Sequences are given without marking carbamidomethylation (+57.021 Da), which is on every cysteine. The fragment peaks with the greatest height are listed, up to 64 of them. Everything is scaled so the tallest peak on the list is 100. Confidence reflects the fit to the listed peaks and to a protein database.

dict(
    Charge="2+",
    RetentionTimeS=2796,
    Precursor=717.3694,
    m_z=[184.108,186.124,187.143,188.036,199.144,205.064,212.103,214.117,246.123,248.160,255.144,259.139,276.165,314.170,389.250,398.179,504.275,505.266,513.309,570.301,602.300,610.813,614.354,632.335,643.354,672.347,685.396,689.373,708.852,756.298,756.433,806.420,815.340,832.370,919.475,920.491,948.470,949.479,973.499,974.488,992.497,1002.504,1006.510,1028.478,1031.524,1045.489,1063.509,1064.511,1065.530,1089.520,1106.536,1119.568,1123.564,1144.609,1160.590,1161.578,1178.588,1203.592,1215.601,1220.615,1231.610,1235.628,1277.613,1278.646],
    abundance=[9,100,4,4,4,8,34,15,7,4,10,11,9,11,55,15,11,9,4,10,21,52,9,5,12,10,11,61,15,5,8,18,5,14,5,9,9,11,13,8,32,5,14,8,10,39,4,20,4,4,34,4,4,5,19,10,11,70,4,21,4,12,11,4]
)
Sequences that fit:
#1 NVPNWYRDITR: very strong, 99%
Elemental formula: C64H96N20O18; Calculated monoisotopic mass: 1432.7211 Da; Cleavages seen: 6 of 10; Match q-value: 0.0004; From protein: GTP-binding nuclear protein (LMXM_25_1420, E9AXM1); Protein's organism: Leishmania mexicana; Precursor neutral mass: 1432.724 Da; Order not shown by the fragments: N1-V2, W5-R7, T10-R11
What each peak is: y2 = 276.165; y3 = 389.250; y4 = 504.275; y7^2 = 505.266; y8 = 1123.564; y9 = 1220.615; y9^2 = 610.813; b2 = 214.117; b8 = 1045.489; y2-NH3 = 259.139; y5-NH3 = 643.354; y6-NH3 = 806.420; y7-NH3 = 992.497; y8-NH3 = 1106.536; y9-NH3 = 1203.592; y9-NH3^2 = 602.300; b8-NH3 = 1028.478; a2 = 186.124; p-NH3^2 = 708.852; internal PN-CO = 184.108; internal PN = 212.103; internal PNW = 398.179; internal PNWYRD = 832.370

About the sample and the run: Source species: Leishmania mexicana MHOM/GT/2001/U1103. Sample details: strain: MHOM/GT/2001/U1103 Cas9 T7; material: flagellar skeletons (axonemes) of promastigotes; genotype: parental (Cas9 T7); extract: detergent- and salt-insoluble flagellar skeleton fraction. Proteolytic enzyme: trypsin. Instrument used: Q Exactive. Fragmentation used: HCD.